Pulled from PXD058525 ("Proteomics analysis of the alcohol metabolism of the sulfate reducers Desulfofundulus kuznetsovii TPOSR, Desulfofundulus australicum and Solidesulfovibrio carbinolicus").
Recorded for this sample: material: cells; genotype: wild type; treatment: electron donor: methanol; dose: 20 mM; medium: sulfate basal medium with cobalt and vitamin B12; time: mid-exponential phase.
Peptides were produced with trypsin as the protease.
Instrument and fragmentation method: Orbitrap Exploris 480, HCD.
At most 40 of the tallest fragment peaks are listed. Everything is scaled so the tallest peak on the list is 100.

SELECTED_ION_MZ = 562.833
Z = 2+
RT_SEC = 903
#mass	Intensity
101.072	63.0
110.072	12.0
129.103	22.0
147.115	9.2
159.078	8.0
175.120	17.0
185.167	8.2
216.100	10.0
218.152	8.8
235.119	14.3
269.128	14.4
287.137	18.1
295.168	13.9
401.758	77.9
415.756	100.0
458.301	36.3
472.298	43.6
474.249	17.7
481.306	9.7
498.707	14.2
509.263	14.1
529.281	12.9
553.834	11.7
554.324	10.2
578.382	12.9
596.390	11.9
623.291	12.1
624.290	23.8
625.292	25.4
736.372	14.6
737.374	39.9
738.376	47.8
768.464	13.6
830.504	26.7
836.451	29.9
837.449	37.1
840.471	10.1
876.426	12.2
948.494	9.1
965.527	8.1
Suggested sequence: KRPLTPHLY, 0.95
Modifications: none
Cleavages seen: 4 of 8
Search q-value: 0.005
Neutral mass: 1123.651 Da
Peptide ends: one end was not made by the enzyme
Residues the ladder does not order: K1-R2, P3-T5, P6-H7
Marked peaks: 415.76 b7^2 | 472.30 b8^2 | 830.50 b7 | 295.17 y2 | 529.28 y4 | 578.38 b5-H2O | 110.07 imm H | 596.39 b5 | 553.83 parent-H2O^2 | 554.32 parent-NH3^2 | 840.47 y7